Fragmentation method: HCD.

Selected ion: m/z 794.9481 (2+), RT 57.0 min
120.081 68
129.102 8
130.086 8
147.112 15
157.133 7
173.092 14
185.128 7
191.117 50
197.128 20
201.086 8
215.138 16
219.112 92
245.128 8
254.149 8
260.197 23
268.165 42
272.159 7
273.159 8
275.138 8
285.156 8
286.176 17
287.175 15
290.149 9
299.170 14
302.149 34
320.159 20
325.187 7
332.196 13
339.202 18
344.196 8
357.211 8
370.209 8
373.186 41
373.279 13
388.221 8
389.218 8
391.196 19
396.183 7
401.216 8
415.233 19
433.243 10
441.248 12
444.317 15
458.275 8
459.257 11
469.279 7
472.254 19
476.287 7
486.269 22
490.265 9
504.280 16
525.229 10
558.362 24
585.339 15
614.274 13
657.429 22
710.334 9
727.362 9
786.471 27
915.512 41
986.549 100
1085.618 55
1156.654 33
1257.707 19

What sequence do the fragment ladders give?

Precursor at m/z 794.9481 and 2+, hence neutral mass 1587.882 Da.

y-ion series, C-terminus onward, starting at 19.018 (water plus a proton):
y1 147.112: +128.094 = K
y2 260.197: +113.085 = L/I
y3 373.279: +113.082 = L/I
y4 444.317: +71.038 = A
y5 558.362: +114.045 = N
y6 657.429: +99.067 = V
y7 786.471: +129.042 = E
y8 915.512: +129.041 = E
y9 986.549: +71.037 = A
y10 1085.618: +99.069 = V
y11 1156.654: +71.036 = A
y12 1257.707: +101.053 = T
The whole peptide (MH+) lies 331.18 above the last y ion, matching a gap, not read here

Start at 1.007 (a proton) and follow the b series from the N-terminus:
b2 219.112: +218.105 = a gap that fits A + F (order open)
b3 332.196: +113.084 = L/I
b4 433.243: +101.047 = T
b5 504.280: +71.037 = A

Sequence with mass gaps: [218.105 Da]LTAVAEEVNALLK. Leu and Ile weigh the same, so both are written L.

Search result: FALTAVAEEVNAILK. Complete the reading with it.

- FA: calculated 218.106, observed 218.105
Whole peptide: calculated 1587.887 Da, measured 1587.882.

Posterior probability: 99%
Ion assignments:
147.112,y1+
260.197,y2+
373.279,y3+
444.317,y4+
558.362,y5+
657.429,y6+
786.471,y7+
915.512,y8+
986.549,y9+
1085.618,y10+
1156.654,y11+
1257.707,y12+
219.112,b2+
332.196,b3+
433.243,b4+
504.280,b5+
129.102,y1-H2O+
130.086,y1-NH3+
415.233,b4-H2O+
486.269,b5-H2O+
585.339,b6-H2O+
191.117,a2+
476.287,a5+
157.133,internal-AL-CO
173.092,internal-TA
185.128,internal-AL
197.128,internal-LT-H2O
201.086,internal-AE
215.138,internal-LT
254.149,internal-TAV-H2O
268.165,internal-ALT-H2O
272.159,internal-TAV
285.156,internal-VNA
286.176,internal-ALT
299.170,internal-NAI
357.211,internal-ALTA
120.081,Imm-F